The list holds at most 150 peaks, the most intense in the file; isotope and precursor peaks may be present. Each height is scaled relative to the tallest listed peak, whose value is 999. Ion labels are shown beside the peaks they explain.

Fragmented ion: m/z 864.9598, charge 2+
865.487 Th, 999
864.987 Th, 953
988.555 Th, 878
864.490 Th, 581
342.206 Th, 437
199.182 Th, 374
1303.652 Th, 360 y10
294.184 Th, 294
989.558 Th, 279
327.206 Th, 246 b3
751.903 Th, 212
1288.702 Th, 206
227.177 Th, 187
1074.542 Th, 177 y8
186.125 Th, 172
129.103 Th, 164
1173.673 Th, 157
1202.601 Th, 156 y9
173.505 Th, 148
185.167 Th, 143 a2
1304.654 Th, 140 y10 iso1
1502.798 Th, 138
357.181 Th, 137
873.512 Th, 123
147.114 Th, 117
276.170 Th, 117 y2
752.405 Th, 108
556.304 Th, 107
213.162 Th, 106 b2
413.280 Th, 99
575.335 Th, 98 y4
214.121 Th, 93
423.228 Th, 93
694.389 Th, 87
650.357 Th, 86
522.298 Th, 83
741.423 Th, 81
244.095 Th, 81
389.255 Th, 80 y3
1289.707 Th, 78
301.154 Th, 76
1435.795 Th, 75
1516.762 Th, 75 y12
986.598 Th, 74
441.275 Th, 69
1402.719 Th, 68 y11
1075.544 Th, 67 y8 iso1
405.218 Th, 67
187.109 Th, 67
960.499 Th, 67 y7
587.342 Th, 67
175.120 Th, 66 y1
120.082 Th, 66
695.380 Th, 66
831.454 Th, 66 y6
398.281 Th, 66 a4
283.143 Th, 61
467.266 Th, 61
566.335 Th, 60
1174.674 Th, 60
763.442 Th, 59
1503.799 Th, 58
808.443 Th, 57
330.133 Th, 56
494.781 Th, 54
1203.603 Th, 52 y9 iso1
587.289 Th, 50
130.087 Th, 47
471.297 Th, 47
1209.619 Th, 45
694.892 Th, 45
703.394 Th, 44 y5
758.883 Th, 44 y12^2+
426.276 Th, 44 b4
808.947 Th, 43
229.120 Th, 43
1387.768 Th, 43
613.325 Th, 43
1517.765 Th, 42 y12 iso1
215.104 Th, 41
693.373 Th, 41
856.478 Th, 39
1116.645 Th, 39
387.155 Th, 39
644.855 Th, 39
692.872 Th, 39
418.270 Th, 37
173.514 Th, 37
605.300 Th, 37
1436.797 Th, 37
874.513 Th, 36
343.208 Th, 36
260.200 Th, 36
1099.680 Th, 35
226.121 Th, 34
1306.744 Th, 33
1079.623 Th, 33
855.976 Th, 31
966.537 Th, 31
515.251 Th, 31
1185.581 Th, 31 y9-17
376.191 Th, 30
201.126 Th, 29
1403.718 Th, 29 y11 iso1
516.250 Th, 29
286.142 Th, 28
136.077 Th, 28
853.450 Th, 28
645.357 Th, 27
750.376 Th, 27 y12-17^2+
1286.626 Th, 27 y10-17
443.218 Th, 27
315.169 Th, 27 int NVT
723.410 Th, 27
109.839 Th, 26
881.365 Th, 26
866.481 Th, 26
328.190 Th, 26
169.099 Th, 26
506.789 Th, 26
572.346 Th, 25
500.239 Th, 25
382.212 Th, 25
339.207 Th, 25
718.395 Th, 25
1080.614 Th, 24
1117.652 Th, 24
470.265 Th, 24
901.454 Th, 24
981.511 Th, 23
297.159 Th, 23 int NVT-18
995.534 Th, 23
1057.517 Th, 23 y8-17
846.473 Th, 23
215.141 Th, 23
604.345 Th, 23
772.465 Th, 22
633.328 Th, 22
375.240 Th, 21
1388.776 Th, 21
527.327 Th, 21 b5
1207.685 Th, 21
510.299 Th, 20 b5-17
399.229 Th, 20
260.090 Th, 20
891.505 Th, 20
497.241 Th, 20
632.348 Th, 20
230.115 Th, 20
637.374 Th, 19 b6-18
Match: LVNVTQNEQQWITR - 99%
Modifications: none; Chemical formula: C75H121N23O24; Error: +5.5 ppm; Intensity explained: 19%; Cleavages seen: 12 of 13; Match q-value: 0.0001; Protein's organism: Saccharomyces cerevisiae

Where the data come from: Source species: Saccharomyces cerevisiae. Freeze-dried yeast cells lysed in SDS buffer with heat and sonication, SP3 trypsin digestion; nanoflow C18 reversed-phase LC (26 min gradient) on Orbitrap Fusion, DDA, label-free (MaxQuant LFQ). The sample: method: nano C18 LC, Orbitrap Fusion DDA, label-free. Cleaved with trypsin. MS/MS fragmentation: HCD.